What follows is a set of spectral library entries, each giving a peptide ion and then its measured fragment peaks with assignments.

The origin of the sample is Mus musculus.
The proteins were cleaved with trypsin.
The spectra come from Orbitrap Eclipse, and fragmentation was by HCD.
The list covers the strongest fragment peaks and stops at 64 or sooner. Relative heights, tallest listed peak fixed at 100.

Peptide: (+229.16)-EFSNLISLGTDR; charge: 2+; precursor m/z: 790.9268
110.071	14	?
112.087	5	immonium R-NH3
116.071	6	?
120.081	9	immonium F
158.092	13	y1-NH3
173.128	7	IS-CO internal
173.149	6	?
175.119	85	y1
176.160	5	?
186.153	7	?
188.159	9	?
200.139	4	?
201.123	7	IS internal
202.082	8	SN internal
230.113	5	?
230.170	81	intact tag
248.181	6	?
255.109	6	?
256.093	6	?
273.119	17	y2-NH3
290.146	7	y2
315.166	9	SNL internal
331.218	43	a1
349.151	10	FSN internal
359.213	65	b1
374.167	6	y3-NH3
376.276	7	?
413.178	6	?
431.188	15	y4-NH3
434.240	6	?
448.215	13	y4
462.235	10	FSNL internal
478.286	14	a2
506.281	24	b2
544.272	5	y5-NH3
561.299	10	y5
565.318	7	a3
575.304	5	b3-H2O
593.313	25	b3
631.304	6	y6-NH3
648.331	19	y6
679.361	18	a4
689.345	9	b4-H2O
707.356	100	b4
761.414	15	y7
768.915	5	?
781.922	10	precursor-H2O++
820.440	79	b5
874.498	12	y8
905.529	5	a6
933.523	29	b6
971.515	6	y9-NH3
988.541	11	y9
1002.545	17	b7-H2O
1020.556	21	b7
1075.573	25	y10
1222.641	44	y11
1333.672	5	?
1351.683	17	?
1405.700	12	?
1408.709	11	?
1422.720	37	?
1423.719	52	?
1425.730	40	?
P(correct): 99%